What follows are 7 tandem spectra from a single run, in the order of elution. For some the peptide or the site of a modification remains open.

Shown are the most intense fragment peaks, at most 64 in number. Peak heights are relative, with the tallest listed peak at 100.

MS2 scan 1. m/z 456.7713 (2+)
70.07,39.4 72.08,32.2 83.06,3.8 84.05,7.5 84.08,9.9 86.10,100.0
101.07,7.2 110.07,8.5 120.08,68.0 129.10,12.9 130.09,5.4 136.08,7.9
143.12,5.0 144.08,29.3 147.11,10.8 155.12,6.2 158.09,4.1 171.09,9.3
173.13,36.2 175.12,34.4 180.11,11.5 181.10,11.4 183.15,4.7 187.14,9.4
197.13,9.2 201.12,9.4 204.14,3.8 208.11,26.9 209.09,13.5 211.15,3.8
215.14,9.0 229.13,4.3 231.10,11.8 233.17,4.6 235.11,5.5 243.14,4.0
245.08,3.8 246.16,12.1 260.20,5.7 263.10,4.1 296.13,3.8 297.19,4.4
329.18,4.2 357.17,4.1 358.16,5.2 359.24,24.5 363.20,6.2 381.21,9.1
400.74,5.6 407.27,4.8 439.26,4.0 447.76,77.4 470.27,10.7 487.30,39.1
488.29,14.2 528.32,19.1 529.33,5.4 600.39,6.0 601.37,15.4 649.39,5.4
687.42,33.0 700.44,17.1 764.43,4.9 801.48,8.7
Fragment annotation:
mz,ion
175.12,y(1) +R
246.16,y(2) +A
359.24,y(3) +L
487.30,y(4) +Q
600.39,y(5) +I
687.42,y(6) +S
158.09,y(1)-NH3
229.13,y(2)-NH3
470.27,y(4)-NH3
208.11,b(2)-H2O
209.09,b(2)-NH3
296.13,b(3)-NH3
101.07,a(1)
447.76,parent-H2O^2+
173.13,internal SI-CO
201.12,internal SI
329.18,internal SIQ
70.07,immonium P
84.05,immonium Q-NH3
86.10,immonium L/I
Candidate peptides:
- QPSIQLAR - 99%

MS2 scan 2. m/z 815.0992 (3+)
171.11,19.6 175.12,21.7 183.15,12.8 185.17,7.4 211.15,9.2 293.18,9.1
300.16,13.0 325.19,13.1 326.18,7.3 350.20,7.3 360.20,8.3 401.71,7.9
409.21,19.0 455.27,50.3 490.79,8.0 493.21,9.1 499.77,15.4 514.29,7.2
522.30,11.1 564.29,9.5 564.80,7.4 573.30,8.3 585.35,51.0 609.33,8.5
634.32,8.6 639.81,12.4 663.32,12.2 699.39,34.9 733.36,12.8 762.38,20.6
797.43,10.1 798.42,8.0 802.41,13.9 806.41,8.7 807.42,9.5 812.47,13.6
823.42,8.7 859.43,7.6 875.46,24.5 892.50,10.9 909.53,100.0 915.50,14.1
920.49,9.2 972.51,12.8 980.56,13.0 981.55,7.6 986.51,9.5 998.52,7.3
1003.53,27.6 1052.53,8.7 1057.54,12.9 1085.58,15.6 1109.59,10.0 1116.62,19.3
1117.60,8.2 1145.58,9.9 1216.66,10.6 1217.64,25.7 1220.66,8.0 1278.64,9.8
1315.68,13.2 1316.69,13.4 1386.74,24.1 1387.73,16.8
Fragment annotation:
mz,ion
175.12,y(1) +R
1057.54,y(9)
699.39,b(6)
Candidate peptides:
- LTIELEVRTEAESGLLFYMAR at M+2 - 40%
- LELM[Oxidation]DIIAENVLSEDRRGPTR - 10%
- none of these - 50%
More than one peptide fits the precursor and some of the fragments.

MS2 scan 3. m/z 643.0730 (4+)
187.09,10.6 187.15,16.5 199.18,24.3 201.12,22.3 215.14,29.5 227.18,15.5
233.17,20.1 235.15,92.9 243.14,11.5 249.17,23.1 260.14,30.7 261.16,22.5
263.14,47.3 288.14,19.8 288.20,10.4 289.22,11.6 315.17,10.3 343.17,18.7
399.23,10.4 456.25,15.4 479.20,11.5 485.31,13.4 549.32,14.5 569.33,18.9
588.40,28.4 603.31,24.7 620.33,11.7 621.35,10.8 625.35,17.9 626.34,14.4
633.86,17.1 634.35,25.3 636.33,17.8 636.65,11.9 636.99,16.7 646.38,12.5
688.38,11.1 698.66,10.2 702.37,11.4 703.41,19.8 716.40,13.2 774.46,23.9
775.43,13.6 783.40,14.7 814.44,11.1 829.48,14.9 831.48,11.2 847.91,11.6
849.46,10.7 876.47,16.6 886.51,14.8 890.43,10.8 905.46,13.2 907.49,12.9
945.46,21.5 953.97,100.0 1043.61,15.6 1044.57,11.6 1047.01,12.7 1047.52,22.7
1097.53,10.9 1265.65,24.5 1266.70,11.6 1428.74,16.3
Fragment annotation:
mz,ion
289.22,y(2) +K[Methyl]K
588.40,y(4) +WL
703.41,y(5) +D
235.15,y(5)^3+
774.46,y(6) +A
1265.65,y(10)
1428.74,y(11) +Y
783.40,y(12)^2+ +H
847.91,y(13)^2+ +E
953.97,y(15)^2+ +PD
1047.01,y(16)^2+ +W
1097.53,y(17)^2+ +T
263.14,b(2) +VY
945.46,y(15)-NH3^2+
1047.52,y(16)^2+ M+1
Candidate peptides:
- VYITWPDEHYSEFQADWLK[Methyl]K - 80%
- VYITWPDEHYSEFQADWLKK[Methyl] - 10%
The peaks do not settle the modification site.

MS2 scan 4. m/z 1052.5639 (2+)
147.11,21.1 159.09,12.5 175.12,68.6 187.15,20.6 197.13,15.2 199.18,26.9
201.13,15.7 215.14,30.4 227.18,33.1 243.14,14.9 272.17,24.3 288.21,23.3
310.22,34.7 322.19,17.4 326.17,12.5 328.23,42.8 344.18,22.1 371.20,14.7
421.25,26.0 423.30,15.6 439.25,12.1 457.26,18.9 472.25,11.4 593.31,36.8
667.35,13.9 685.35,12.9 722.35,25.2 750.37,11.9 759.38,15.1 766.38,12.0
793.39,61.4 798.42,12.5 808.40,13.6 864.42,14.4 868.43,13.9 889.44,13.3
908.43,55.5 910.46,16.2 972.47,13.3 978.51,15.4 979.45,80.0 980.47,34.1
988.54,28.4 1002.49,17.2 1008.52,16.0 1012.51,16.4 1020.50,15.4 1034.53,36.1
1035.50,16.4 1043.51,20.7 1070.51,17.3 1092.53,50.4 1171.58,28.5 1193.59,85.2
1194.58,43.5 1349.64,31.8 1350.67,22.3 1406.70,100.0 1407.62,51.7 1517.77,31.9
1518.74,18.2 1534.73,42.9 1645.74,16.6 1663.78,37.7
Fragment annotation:
mz,ion
175.12,y(1) +R
322.19,y(2) +F
421.25,y(3) +V
593.31,y(5) +GD
722.35,y(6) +E
793.39,y(7) +A
908.43,y(8) +D
979.45,y(9) +A
1092.53,y(10) +L
1193.59,y(11) +T
1406.70,y(13) +GK[Formyl]
1534.73,y(14) +Q
1663.78,y(15) +E
227.18,b(2) +LI
328.23,b(3) +T
759.38,y(14)-NH3^2+
310.22,b(3)-H2O
423.30,b(4)-H2O
199.18,a(2)
187.15,internal IT-CO
197.13,internal IT-H2O
215.14,internal IT
243.14,internal LE
326.17,internal TLE-H2O
344.18,internal TLE
Candidate peptides:
- LITLEQGK[Formyl]TLADAEGDVFR - 90%

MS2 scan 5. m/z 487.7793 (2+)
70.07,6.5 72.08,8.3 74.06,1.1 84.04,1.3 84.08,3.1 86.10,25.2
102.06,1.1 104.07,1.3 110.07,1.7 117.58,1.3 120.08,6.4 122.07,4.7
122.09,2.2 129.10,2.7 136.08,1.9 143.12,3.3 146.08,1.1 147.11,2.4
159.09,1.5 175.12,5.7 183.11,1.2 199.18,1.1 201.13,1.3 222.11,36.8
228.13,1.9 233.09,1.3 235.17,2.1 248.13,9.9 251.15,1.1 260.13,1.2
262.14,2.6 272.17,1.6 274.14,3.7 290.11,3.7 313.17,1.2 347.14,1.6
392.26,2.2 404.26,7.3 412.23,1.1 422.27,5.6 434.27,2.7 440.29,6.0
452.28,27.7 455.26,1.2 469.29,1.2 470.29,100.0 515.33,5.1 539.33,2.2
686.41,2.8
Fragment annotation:
mz,ion
175.12,y(1) +R
515.33,y(5)
233.09,b(2) +[Formyl]-GF
290.11,b(3) +G
347.14,b(4) +G
86.10,immonium L/I
120.08,immonium F
Candidate peptides:
- [Formyl]-GFGGIGGILR - 55%
- none of these - 45%

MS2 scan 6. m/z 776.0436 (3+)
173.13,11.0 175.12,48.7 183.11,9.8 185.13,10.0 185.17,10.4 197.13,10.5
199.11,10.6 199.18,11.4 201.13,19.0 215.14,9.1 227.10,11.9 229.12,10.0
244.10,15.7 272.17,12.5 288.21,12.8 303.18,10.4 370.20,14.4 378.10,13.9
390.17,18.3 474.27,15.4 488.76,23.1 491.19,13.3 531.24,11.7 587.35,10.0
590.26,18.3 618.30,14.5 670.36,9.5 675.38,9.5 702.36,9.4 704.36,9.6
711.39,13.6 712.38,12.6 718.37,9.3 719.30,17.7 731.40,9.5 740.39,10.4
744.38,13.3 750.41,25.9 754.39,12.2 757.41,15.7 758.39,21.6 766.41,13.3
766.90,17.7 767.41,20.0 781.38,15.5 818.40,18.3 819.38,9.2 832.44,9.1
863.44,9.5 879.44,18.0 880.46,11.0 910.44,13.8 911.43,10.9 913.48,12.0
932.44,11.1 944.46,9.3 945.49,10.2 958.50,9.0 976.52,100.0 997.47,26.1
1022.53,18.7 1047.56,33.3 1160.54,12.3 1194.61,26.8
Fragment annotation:
mz,ion
175.12,y(1) +R
474.27,y(4) +AVE
587.35,y(5) +L
750.41,y(6) +Y
879.44,y(7) +Q[Deamidated]
976.52,y(8) +P
488.76,y(8)^2+
1047.56,y(9) +A
1194.61,y(10) +F
378.10,b(3) +DM[Oxidation]D
491.19,b(4) +L
590.26,b(5) +V
719.30,b(6) +E
229.12,y(4)-NH3^2+
958.50,y(8)-H2O
390.17,internal PQ[Deamidated]Y
Candidate peptides:
- DM[Oxidation]DLVEVNEAFAPQ[Deamidated]YLAVER - 98%

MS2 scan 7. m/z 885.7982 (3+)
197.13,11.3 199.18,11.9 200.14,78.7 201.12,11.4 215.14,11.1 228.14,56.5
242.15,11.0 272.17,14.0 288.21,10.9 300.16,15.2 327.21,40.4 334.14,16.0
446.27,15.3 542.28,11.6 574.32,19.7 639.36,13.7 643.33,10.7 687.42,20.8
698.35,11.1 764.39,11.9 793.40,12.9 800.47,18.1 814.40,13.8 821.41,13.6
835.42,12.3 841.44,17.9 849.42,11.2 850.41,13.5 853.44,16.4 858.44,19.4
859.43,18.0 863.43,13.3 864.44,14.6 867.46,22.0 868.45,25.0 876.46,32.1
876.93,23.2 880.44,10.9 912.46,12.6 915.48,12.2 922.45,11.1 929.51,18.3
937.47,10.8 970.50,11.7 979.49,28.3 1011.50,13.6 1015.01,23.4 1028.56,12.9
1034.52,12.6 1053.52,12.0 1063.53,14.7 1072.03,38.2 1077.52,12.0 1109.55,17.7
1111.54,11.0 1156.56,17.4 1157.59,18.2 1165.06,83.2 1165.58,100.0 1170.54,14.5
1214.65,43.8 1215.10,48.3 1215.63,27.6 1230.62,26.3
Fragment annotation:
mz,ion
446.27,y(4)
574.32,y(5) +Q
687.42,y(6) +I
1214.65,y(10)
915.48,y(15)^2+
979.49,y(17)^2+ +GA
1015.01,y(18)^2+ +A
1072.03,y(19)^2+ +N
1165.06,y(20)^2+ +W
228.14,b(2) +NL
327.21,b(3) +V
698.35,b(6) +WNA
835.42,b(15)^2+
850.41,y(14)-NH3^2+
970.50,y(17)-H2O^2+
1063.53,y(19)-NH3^2+
1156.56,y(20)-NH3^2+
200.14,a(2)
Candidate peptides:
- NLVWNAGALHYSDEVE[Carbamidomethyl]IIQGLTR - 30%
- NLVWNAGALHYSDE[Carbamidomethyl]VEIIQGLTR - 25%
- NLVWNAGALH[Carbamidomethyl]YSDEVEIIQGLTR - 15%
- none of these - 30%
The peaks do not settle the modification site.

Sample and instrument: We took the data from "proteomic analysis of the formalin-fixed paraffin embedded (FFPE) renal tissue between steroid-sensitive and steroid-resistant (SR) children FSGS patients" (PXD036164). Species: Homo sapiens. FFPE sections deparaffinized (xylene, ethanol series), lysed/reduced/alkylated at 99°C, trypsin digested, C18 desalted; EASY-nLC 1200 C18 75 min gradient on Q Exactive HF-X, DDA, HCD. The sample: material: kidney biopsy, formalin-fixed paraffin-embedded; clinical group: focal segmental glomerulosclerosis (children). Proteins were proteolysed with trypsin. Fragmentation: HCD.